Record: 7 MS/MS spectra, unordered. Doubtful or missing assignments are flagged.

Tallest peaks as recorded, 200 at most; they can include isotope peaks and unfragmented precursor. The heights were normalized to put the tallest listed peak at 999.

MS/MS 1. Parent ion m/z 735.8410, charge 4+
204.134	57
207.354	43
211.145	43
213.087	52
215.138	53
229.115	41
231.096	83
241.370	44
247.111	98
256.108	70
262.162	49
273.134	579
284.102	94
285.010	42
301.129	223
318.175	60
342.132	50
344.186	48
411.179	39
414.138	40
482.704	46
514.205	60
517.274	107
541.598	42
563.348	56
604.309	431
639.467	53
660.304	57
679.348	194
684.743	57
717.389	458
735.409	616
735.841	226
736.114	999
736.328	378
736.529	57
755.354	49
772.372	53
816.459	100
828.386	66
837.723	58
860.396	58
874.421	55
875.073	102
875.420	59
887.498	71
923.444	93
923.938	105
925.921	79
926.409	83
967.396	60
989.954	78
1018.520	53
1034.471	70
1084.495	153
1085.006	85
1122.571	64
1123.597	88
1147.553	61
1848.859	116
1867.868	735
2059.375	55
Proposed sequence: NWETEITAQPDGGKTENC[Carbamidomethyl]AVLSGAANGK, carrying a sodium ion in place of a proton (+21.982 Da) at an undetermined site
Assignment confidence: low, 40%
Fragment assignments: 204.13 y2, 318.18 y3, 517.27 y6, 604.31 y7, 717.39 y8, 816.46 y9, 887.50 y10, 828.39 y17 2+, 1867.87 y19, 1084.50 y22 2+, 837.72 y25 3+, 301.13 b2, 925.92 y19-NH3 2+, 989.95 y20-NH3 2+, 284.10 b2-NH3, 755.35 b14-H2O 2+, 273.13 a2, 735.84 prec 4+, 213.09 PD internal, 215.14 IT internal, 231.10 ET internal

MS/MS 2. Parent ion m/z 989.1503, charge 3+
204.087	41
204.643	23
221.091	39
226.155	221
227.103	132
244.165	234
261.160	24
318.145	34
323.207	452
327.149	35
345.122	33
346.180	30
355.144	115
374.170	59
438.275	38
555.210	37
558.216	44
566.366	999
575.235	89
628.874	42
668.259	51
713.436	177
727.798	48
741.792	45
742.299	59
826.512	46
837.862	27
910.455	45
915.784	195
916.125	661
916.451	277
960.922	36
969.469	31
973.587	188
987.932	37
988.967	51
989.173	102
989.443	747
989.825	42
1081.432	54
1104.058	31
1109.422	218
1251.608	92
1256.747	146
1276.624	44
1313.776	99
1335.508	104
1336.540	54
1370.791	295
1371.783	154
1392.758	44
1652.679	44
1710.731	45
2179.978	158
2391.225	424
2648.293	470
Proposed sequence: YGPPC[Carbamidomethyl]PSC[Carbamidomethyl]PAPEFLGGPSVFLFPPKPK, carrying a sodium ion in place of a proton (+21.982 Da) at an undetermined site
Assignment confidence: fairly high, 90%
Protein: Immunoglobulin heavy constant gamma 4 (IGHG4, P01861)
Fragment assignments: 244.17 y2, 566.37 y5, 713.44 y6, 826.51 y7, 973.59 y8, 1256.75 y11, 628.87 y11 2+, 1313.78 y12, 1370.79 y13, 1104.06 y20 2+, 2391.23 y22, 2648.29 y24, 915.78 y25 3+, 221.09 b2, 318.15 b3, 575.24 b5, 1335.51 b12, 1652.68 b15, 226.16 y2-H2O, 261.16 FL internal, 323.21 PPK internal, 345.12 C[Carbamidomethyl]PS internal, 355.14 PPC[Carbamidomethyl] internal, 1371.78 y13 iso1

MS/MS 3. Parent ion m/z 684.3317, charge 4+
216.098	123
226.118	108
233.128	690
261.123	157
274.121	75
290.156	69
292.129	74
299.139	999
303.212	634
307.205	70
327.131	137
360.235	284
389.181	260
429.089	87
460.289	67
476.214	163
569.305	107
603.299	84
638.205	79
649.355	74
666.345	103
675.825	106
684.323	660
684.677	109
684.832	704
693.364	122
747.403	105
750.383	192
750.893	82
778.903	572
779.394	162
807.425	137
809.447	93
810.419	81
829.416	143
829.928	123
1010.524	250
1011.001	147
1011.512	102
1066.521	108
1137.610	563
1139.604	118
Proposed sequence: YYPYQSFQTPQH[Carbamidomethyl]PSFLFQDKR
Assignment confidence: low, 40%
Fragment assignments: 303.21 y2, 693.36 y5, 1137.61 y9, 569.31 y9 2+, 666.35 y10 2+, 778.90 y12 2+, 829.42 y13 2+, 1010.52 y16 2+, 327.13 b2, 299.14 a2, 216.10 QS internal, 226.12 PQ internal, 233.13 YP-CO internal, 261.12 YP internal, 292.13 YQ internal, 389.18 PYQ internal, 476.21 PYQS internal

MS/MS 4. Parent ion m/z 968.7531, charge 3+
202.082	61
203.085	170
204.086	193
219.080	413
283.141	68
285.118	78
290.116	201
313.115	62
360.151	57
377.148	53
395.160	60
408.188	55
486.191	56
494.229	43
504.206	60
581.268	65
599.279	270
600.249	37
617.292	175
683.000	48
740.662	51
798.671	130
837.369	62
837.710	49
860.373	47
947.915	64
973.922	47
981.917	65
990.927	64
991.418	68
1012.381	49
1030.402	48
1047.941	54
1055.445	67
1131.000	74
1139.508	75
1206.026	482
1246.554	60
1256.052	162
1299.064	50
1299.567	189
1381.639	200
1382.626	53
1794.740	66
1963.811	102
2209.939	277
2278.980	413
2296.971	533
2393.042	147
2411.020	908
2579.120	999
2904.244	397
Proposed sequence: SSQGGSLPSEEKGHPQEESEESNVSMAS
Assignment confidence: fairly high, 90%
Protein: Secretogranin-1 (CHGB, P05060)
Termini: one end was not made by the enzyme
Fragment assignments: 395.16 y4, 494.23 y5, 360.15 b4, 504.21 b6, 617.29 b7, 1381.64 b14, 2209.94 b21, 2296.97 b22, 2411.02 b23, 1206.03 b23 2+, 1299.06 b25 2+, 290.12 y3-H2O, 377.15 y4-H2O, 285.12 b3-H2O, 486.19 b6-H2O, 599.28 b7-H2O, 2278.98 b22-H2O, 2393.04 b23-H2O, 1246.55 b24-H2O 2+, 2579.12 b25-H2O, 2904.24 prec, 202.08 SN internal, 203.09 MA internal, 219.08 SM internal

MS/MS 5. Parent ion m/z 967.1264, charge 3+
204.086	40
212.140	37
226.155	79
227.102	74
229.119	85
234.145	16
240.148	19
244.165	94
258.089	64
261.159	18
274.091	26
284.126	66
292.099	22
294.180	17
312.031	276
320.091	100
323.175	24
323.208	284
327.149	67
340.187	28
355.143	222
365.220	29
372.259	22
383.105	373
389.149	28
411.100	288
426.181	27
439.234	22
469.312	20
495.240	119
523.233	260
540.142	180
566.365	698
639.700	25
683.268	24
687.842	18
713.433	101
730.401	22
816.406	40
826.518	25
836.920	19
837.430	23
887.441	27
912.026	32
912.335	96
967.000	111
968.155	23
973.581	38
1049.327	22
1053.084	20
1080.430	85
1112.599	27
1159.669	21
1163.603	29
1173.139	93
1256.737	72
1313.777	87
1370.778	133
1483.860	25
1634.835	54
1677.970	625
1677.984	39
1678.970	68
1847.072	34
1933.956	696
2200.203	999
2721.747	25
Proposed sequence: C[Trioxidation]C[Carbamidomethyl]VEC[Carbamidomethyl]PPC[Carbamidomethyl]PAPPVAGPSVFLFPPKPK
Assignment confidence: fairly high, 90%
Protein: Immunoglobulin heavy constant gamma 2 (IGHG2, P01859)
Fragment assignments: 244.17 y2, 372.26 y3, 469.31 y4, 566.37 y5, 713.43 y6, 826.52 y7, 973.58 y8, 1256.74 y11, 1483.86 y14, 1677.97 y16, 2200.20 y21, 312.03 b2, 411.10 b3, 540.14 b4, 226.16 y2-H2O, 383.11 a3, 229.12 VE internal, 258.09 C[Carbamidomethyl]P internal, 261.16 FL internal, 294.18 PPV internal, 323.21 PPK internal, 355.14 C[Carbamidomethyl]PP internal, 365.22 APPV internal, 389.15 C[Carbamidomethyl]VE internal, 426.18 PC[Carbamidomethyl]PA internal, 523.23 PPC[Carbamidomethyl]PA internal, 1678.97 y16 iso1

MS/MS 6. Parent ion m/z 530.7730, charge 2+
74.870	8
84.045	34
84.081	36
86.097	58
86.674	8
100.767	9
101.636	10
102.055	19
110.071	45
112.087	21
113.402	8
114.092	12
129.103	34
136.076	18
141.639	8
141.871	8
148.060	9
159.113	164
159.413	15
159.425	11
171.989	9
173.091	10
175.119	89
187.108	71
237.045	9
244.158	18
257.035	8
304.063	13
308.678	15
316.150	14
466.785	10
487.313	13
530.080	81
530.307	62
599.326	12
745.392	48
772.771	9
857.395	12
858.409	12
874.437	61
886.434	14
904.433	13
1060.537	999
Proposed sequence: SVEEEGVRR
Assignment confidence: high, 99%
Protein: Cystatin-C (CST3, P01034)
Termini: one end was not made by the enzyme
Fragment assignments: 175.12 y1, 487.31 y4, 244.16 y4 2+, 308.68 y5 2+, 745.39 y6, 874.44 y7, 187.11 b2, 316.15 b3, 886.43 b8, 599.33 y5-NH3, 159.11 a2, 1060.54 prec, 84.05 immonium E-H2O, 102.06 immonium E, 112.09 immonium R-NH3

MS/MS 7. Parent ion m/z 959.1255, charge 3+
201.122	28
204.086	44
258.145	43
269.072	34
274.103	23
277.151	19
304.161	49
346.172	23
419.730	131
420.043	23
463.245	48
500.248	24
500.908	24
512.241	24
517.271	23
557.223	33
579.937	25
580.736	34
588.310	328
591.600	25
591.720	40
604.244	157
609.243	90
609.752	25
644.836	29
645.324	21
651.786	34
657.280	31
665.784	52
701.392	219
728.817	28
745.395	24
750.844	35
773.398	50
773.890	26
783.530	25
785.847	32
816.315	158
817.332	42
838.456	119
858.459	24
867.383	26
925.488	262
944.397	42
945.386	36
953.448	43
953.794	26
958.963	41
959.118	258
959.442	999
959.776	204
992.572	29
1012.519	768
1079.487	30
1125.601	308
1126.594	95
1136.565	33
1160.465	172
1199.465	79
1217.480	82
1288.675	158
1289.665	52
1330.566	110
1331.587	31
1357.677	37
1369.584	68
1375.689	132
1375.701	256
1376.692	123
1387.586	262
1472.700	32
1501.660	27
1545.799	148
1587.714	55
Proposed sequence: NW[Dioxidation]RDPDQTDGLGLSYLSSHIANVER
Assignment confidence: fairly high, 85%
Protein: Gelsolin (GSN, P06396)
Fragment assignments: 304.16 y2, 517.27 y4, 588.31 y5, 701.39 y6, 838.46 y7, 419.73 y7 2+, 925.49 y8, 463.25 y8 2+, 1012.52 y9, 1125.60 y10, 1288.68 y11, 644.84 y11 2+, 1375.70 y12, 1545.80 y14, 773.40 y14 2+, 858.46 y16 2+, 1136.57 y21 2+, 604.24 b4, 816.32 b6, 944.40 b7, 1160.47 b9, 580.74 b9 2+, 1217.48 b10, 609.24 b10 2+, 1330.57 b11, 665.78 b11 2+, 1387.59 b12, 750.84 b13 2+, 1587.71 b14, 500.25 y4-NH3, 1357.68 y12-H2O, 1199.47 b10-H2O, 657.28 b11-NH3 2+, 1369.58 b12-H2O, 785.85 b14-NH3 2+, 867.38 b15-NH3 2+, 1079.49 b19-NH3 2+, 953.45 prec-NH3 3+, 959.12 prec 3+, 201.12 LS internal, 258.15 GLS internal, 274.10 TDG internal, 557.22 PDQTD internal

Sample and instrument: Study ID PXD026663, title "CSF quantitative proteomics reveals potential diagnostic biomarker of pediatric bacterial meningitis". Sample organism: Homo sapiens. Label-free proteomics of cerebrospinal fluid from children with bacterial meningitis, viral meningitis and non-infected hospital controls. The aim is to find proteins that distinguish bacterial meningitis from the other groups as diagnostic biomarkers. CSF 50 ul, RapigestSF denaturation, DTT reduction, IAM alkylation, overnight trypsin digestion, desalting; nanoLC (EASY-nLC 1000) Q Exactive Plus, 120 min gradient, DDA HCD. Enzymatic digestion was performed using trypsin. Fragments with a clear isotope pattern were recalculated as singly charged ions.